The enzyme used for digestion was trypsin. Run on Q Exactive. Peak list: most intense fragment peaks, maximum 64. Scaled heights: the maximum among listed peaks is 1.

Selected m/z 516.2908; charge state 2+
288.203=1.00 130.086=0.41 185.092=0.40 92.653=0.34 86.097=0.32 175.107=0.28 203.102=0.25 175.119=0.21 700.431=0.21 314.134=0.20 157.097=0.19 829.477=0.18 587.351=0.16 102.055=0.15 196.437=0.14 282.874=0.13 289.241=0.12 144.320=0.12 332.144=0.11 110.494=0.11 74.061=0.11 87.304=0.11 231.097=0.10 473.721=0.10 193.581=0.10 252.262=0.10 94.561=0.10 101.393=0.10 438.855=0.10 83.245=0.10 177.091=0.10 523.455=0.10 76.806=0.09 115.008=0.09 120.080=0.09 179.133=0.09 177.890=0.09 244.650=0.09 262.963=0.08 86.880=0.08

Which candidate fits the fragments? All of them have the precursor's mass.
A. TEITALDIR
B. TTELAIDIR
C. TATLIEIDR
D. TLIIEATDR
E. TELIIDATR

B. Compare the matched b and y ions: 4 for A, 7 for B, 1 for C, 1 for D and 2 for E.

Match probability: 99%
Annotation: y2 (288.20); b2-H2O (185.09); immonium L/I (86.10); a2 (175.11); b2 (203.10); y1 (175.12); y6 (700.43); b3-H2O (314.13); y7 (829.48); y5 (587.35); immonium E (102.06); b3 (332.14); a1 (74.06); int(TE) (231.10)